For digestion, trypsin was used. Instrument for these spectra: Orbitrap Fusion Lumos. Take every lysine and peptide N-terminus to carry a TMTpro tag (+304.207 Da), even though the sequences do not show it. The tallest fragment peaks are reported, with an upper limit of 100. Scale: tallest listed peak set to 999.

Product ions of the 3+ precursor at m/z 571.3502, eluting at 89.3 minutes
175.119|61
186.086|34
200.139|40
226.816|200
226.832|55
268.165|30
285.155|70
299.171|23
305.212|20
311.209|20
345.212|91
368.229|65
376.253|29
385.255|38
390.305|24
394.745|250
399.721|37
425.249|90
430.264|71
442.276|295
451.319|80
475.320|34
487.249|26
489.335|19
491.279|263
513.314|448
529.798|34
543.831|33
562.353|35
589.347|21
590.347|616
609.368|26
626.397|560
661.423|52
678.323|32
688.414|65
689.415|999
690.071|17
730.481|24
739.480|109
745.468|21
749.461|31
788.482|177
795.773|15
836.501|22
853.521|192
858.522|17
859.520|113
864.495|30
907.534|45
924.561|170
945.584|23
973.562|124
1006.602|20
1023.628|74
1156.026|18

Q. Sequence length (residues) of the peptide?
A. 14 residues.

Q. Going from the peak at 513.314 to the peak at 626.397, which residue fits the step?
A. The gap amounts to 113.083; the matching residue is leucine or isoleucine (L/I) at residue mass 113.084.

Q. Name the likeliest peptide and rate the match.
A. ADVVVANILAGPLR
Probability: 0.99

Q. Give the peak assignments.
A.
- y1, 175.119
- AN internal, 186.086
- GPL internal, 268.165
- VAN internal, 285.155
- ANI internal, 299.171
- cleaved tag, 305.212
- y3-NH3, 368.229
- b1, 376.253
- y3, 385.255
- y4-NH3, 425.249
- y4, 442.276
- b2, 491.279
- y5, 513.314
- a3, 562.353
- b3, 590.347
- y6-NH3, 609.368
- y6, 626.397
- a4, 661.423
- b4, 689.415
- y7, 739.480
- b5, 788.482
- y8-NH3, 836.501
- y8, 853.521
- b6, 859.520
- y9-NH3, 907.534
- y9, 924.561
- b7, 973.562
- y10-NH3, 1006.602
- y10, 1023.628